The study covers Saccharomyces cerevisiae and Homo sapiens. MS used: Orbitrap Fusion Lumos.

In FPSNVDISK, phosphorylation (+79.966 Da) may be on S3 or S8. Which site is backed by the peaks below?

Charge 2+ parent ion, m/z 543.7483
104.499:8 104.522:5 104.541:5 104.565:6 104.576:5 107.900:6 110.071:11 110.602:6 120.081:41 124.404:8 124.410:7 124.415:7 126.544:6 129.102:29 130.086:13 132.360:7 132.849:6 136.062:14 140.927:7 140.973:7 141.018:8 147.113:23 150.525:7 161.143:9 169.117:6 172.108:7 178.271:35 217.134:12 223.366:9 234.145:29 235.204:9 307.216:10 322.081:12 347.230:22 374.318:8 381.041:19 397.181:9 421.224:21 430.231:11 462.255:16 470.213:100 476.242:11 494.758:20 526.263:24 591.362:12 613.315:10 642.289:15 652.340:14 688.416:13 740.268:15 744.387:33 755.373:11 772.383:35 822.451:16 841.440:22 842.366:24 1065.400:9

The answer is S3, corresponding to FPS(+79.97)NVDISK. Agreement with y(2) at 234.145, y(3) at 347.230 and y(4) at 462.255 is found for S3 but not for S8.

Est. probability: 0.99
Interpreted peaks: 120.081 = imm F | 129.102 = y(1)-H2O | 130.086 = y(1)-NH3 | 147.113 = y(1) | 217.134 = a(2) | 234.145 = y(2) | 347.230 = y(3) | 421.224 = y(8)-H3PO4++ | 462.255 = y(4) | 470.213 = y(8)++ | 494.758 = prec-H3PO4++ | 642.289 = b(6)-H3PO4 | 740.268 = b(6) | 744.387 = y(7)-H3PO4 | 755.373 = b(7)-H3PO4 | 841.440 = y(8)-H3PO4 | 842.366 = y(7)